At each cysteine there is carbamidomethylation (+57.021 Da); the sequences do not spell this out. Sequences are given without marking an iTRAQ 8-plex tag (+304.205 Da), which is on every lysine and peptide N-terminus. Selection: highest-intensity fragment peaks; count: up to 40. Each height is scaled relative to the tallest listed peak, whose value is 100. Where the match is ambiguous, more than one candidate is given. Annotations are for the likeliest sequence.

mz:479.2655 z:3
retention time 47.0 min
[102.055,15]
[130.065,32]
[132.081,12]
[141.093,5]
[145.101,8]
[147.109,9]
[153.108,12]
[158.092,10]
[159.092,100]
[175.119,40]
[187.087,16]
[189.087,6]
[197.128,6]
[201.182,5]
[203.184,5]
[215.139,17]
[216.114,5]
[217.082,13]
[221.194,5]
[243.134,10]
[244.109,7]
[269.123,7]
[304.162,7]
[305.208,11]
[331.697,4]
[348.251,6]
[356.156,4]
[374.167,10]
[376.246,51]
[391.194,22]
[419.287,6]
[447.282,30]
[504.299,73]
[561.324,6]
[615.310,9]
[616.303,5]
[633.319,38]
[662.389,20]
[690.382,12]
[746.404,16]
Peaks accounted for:
y1 +R: 175.119
y2 +E: 304.162
y3 +S: 391.194
y5 +EL: 633.319
y6 +L: 746.404
b1 +A: 376.246
b2 +A: 447.282
b4 +GW: 690.382
y1-NH3: 158.092
y3-NH3: 374.167
y5-H2O: 615.310
a1: 348.251
a2: 419.287
a4: 662.389
internal-SE-CO: 189.087
internal-LE-CO: 215.139
internal-GW-CO: 216.114
internal-SE: 217.082
internal-LE: 243.134
internal-GW: 244.109
immonium E: 102.055
immonium W: 159.092
Leading candidate: AAGWLELSER
Match confidence: confident, 99%
Modifications: only the fixed ones
Chemical formula: C57[13C]7H102N17[15N]O19
Share of listed intensity explained: 67%
Bond coverage: 7 of 9

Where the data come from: Source species: Capra hircus. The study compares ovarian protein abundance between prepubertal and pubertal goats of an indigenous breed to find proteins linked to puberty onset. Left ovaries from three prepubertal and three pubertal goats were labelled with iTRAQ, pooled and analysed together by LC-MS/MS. Protein digestion was performed with trypsin. Instrument for these spectra: Q Exactive HF.